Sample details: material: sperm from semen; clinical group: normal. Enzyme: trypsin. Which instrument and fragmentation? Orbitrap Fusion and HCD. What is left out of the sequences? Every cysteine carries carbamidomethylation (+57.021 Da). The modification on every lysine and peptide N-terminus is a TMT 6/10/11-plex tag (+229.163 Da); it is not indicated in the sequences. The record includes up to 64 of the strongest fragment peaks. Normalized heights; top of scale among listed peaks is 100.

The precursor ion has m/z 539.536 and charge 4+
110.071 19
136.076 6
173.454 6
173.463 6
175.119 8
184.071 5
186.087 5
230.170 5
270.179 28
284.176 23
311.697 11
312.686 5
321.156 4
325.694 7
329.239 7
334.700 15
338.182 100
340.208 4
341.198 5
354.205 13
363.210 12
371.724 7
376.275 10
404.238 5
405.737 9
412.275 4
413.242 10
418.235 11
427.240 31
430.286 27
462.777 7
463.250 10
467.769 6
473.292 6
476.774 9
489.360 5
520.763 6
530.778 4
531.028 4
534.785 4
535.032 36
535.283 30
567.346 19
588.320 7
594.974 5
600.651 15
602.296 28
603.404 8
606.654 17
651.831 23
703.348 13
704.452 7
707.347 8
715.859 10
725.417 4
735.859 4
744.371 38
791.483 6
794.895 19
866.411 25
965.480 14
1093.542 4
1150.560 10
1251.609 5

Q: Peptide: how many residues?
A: 14 residues long.

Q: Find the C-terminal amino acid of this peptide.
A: Arginine (R)

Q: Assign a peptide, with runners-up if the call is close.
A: VTHTGQVYDDKDYR
Chance of being right: 99%

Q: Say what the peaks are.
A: 175.119: y1 | 338.182: y2 | 405.737: y4++ | 463.250: y5++ | 520.763: y6++ | 602.296: y7++ | 651.831: y8++ | 715.859: y9++ | 744.371: y10++ | 794.895: y11++ | 329.239: b1 | 430.286: b2 | 567.346: b3 | 284.176: b3++ | 334.700: b4++ | 725.417: b5 | 363.210: b5++ | 427.240: b6++ | 476.774: b7++ | 606.654: b12+++ | 321.156: y2-NH3 | 707.347: y9-NH3++ | 735.859: y10-NH3++ | 412.275: b2-H2O | 325.694: b4-H2O++ | 354.205: b5-H2O++ | 418.235: b6-H2O++ | 467.769: b7-H2O++ | 535.032: precursor-H2O++++ | 535.283: precursor-NH3++++ | 186.087: int. GQ | 473.292: int. DK | 588.320: int. DDK | 703.348: int. DDKD | 110.071: immonium H | 136.076: immonium Y | 230.170: tag ion

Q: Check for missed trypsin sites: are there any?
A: 1, C-terminal to K11.